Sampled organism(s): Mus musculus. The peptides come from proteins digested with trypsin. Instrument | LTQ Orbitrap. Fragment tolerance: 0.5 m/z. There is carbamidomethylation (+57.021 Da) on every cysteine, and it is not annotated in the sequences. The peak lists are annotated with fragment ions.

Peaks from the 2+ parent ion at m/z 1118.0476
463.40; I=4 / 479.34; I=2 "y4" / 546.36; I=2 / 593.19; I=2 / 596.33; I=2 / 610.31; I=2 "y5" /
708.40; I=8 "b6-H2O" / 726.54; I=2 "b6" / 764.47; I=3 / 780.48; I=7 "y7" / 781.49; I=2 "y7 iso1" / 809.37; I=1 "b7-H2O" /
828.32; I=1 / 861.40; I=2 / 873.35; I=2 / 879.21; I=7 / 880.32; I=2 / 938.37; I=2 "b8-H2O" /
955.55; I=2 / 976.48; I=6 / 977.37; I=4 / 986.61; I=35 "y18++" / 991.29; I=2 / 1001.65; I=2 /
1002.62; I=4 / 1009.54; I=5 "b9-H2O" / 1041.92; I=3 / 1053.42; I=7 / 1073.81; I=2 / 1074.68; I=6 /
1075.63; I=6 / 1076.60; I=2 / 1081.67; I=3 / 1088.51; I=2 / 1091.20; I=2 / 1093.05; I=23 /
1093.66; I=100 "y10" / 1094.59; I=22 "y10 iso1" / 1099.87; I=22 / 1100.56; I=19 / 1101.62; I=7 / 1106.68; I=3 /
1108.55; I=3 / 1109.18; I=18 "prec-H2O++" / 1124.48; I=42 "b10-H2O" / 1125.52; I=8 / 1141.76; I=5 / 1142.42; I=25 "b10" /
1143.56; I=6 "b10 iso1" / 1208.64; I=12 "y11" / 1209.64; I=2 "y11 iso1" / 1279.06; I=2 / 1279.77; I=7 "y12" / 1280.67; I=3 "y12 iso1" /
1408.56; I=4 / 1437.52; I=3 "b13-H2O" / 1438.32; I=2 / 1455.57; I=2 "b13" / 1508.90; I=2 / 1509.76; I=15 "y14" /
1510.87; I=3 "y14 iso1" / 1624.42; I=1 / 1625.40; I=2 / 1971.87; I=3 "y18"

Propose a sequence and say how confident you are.
#1 EK[+6.0201]PSYDTEADPSEGLMNVLK[+6.0201] 99%

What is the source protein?
Calcyclin-binding protein (Cacybp, Q9CXW3), residues 178 to 197.

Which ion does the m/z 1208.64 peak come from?
What appears at m/z 1208.64 is y11, namely the last 11 residues (DPSEGLMNVLK), charge 1+.

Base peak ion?
Peak m/z 1093.66 -> y10: the last 10 residues (PSEGLMNVLK), charge 1+.